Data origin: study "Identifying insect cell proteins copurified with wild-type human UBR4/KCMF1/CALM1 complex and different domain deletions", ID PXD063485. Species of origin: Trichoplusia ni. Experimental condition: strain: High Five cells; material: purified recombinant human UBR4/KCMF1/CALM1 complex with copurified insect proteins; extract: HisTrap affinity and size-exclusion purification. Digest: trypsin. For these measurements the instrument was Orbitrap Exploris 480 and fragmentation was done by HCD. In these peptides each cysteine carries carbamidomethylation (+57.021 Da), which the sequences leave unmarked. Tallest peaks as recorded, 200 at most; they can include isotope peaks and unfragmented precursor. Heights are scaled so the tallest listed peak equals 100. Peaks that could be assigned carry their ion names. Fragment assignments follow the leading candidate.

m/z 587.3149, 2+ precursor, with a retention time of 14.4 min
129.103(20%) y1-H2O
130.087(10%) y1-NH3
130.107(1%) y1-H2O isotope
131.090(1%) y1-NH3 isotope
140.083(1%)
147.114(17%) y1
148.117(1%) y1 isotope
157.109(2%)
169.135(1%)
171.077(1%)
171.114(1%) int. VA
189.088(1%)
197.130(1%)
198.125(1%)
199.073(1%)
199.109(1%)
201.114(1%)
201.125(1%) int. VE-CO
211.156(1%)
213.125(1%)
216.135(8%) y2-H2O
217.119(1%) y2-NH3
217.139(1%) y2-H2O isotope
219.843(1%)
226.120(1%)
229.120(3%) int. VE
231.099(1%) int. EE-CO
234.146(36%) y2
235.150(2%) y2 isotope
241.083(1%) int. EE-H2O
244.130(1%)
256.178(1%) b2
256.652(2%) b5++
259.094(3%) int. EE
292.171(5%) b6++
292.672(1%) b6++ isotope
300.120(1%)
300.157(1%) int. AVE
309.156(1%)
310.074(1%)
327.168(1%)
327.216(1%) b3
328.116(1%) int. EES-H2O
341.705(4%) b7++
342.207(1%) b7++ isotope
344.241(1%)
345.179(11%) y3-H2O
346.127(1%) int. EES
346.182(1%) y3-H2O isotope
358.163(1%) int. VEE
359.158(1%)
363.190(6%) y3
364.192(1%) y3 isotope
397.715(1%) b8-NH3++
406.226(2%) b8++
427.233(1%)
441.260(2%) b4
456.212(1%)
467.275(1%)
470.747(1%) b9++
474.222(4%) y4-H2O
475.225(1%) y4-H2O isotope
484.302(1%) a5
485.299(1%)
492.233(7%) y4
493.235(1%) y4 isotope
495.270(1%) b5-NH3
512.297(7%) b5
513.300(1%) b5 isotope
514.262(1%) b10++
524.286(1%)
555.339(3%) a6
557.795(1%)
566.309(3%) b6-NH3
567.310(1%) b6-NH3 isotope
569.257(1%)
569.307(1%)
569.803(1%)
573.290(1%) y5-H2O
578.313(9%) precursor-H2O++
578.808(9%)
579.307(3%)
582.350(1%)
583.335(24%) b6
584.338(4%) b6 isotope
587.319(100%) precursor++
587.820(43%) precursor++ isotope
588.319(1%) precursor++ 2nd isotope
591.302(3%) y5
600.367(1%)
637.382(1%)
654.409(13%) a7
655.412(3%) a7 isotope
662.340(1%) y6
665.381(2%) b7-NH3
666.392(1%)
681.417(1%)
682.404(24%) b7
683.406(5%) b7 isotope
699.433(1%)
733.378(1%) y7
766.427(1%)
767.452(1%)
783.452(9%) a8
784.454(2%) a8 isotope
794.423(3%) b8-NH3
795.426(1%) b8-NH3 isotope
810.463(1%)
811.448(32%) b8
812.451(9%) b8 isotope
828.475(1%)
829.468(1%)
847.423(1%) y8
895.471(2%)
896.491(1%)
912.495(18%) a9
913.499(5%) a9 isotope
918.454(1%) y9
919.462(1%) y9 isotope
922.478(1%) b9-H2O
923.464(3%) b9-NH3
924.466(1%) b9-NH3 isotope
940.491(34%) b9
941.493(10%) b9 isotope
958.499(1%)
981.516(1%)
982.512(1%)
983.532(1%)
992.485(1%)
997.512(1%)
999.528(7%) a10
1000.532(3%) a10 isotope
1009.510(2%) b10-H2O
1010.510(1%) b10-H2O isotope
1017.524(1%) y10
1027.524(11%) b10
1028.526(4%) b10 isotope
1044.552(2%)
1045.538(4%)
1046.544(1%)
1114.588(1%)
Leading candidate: RVANAAVEESK 0.99
Modified residues: none; Calculated monoisotopic mass: 1172.6149 Da; Share of listed intensity explained: 92%; Bond coverage: 10 of 10; Protein match: Perilipin-4-like isoform X1 (LOC113502218, A0A7E5WFK9); Position in protein: 1019-1029; Organism: Trichoplusia ni; Measured neutral mass: 1172.615 Da